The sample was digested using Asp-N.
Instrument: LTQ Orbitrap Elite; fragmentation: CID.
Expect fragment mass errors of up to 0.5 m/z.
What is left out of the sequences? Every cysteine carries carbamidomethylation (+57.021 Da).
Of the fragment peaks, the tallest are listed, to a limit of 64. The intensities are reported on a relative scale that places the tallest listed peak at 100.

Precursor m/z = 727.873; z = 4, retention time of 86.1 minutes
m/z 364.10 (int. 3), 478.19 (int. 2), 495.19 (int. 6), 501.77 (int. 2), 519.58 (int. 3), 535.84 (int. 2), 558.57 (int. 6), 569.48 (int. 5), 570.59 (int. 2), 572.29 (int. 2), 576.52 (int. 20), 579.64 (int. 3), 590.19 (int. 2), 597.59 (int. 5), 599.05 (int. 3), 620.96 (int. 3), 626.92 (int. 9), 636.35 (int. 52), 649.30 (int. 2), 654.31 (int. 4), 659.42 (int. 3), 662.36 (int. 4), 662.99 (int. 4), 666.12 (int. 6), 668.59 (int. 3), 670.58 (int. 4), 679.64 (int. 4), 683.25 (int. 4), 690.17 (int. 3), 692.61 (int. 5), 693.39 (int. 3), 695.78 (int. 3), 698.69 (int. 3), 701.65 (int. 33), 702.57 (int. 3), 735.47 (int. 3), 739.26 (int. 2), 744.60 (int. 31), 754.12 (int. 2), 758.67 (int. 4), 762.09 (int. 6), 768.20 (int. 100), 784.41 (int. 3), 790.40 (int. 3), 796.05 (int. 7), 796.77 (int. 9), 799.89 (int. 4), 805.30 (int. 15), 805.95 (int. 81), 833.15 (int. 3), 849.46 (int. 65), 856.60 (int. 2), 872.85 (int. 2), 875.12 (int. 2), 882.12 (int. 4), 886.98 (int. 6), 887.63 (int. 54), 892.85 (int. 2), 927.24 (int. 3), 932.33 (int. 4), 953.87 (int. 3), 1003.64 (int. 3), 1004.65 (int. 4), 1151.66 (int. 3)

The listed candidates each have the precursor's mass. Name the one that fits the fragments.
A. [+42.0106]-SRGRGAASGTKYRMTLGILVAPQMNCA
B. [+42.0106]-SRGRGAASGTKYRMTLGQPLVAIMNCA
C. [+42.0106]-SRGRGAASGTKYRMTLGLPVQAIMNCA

[+42.0106]-SRGRGAASGTKYRMTLGLPVQAIMNCA, listed as C.

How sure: confident
Fragment matches:
mz,ion
364.10,y3
495.19,y4
636.35,b18(3+)
701.65,b20(3+)
849.46,b24(3+)
1003.64,y9